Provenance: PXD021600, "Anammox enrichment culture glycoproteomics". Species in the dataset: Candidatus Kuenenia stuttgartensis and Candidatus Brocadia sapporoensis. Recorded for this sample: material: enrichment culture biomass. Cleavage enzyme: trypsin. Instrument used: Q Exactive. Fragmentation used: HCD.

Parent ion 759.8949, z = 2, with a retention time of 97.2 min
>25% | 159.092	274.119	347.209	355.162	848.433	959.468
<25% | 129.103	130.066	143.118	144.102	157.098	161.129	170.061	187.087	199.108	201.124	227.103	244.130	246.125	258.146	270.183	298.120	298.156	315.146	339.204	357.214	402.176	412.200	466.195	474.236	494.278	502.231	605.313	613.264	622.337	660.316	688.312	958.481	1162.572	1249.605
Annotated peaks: none made
Top candidate: unknown